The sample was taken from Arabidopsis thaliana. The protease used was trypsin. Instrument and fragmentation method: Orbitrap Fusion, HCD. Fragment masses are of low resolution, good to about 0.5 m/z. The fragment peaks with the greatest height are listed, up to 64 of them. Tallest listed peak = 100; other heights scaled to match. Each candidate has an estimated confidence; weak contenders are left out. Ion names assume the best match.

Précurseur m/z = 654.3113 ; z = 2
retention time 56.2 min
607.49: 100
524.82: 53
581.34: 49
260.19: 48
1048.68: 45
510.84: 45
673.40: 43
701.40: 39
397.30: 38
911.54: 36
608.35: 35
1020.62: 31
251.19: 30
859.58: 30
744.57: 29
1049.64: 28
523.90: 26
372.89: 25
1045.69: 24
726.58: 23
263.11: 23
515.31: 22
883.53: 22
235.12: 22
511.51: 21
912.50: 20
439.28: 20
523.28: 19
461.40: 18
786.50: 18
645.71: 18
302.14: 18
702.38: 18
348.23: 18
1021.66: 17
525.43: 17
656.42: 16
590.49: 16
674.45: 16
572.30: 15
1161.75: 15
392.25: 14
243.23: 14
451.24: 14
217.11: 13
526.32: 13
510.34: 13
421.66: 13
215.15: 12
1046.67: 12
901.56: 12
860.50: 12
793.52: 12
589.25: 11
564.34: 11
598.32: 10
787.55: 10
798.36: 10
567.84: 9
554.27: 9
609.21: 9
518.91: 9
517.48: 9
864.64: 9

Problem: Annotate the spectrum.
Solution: 243.23 is y2-17, 260.19 is y2, 263.11 is b2, 372.89 is y6^2+, 397.30 is y3, 510.34 is y4, 524.82 is b8^2+, 564.34 is b4, 590.49 is y5-17, 607.49 is y5, 608.35 is y5 iso1, 645.71 is parent-18^2+, 701.40 is b5, 702.38 is b5 iso1, 744.57 is y6, 798.36 is b6, 859.58 is y7, 860.50 is y7 iso1, 883.53 is a7, 911.54 is b7, 912.50 is b7 iso1, 1045.69 is y8, 1046.67 is y8 iso1, 1048.68 is b8, 1049.64 is b8 iso1, 1161.75 is b9

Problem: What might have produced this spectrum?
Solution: FDWDHPLHLQ (99%)